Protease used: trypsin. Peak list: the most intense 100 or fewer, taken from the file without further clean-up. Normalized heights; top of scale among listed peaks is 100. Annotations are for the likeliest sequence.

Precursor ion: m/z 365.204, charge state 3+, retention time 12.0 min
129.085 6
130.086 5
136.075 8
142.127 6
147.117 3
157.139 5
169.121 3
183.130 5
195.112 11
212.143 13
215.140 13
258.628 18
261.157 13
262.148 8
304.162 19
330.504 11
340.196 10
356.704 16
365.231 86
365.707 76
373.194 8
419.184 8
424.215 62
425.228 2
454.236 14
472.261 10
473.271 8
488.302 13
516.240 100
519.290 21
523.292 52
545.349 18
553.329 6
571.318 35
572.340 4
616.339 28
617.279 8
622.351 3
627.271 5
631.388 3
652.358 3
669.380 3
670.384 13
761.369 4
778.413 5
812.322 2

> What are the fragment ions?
{"424.22": "y4+", "523.29": "y5+", "571.32": "b6+", "454.24": "b5-H2O+", "261.16": "y3+", "670.38": "b7+", "262.15": "y5++", "136.08": "imm Y", "129.09": "b2++", "130.09": "y1-NH3+", "622.35": "y6+"}

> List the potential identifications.
KQGGTVVYGGK (prob. 0.99)

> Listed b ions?
b2, b6 and b7.

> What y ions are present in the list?
y3, y4, y5 and y6.

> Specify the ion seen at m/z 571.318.
m/z 571.318: b6+, the first 6 residues (KQGGTV), charge 1+.

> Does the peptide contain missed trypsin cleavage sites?
The enzyme failed to cut after K1, giving a count of 1.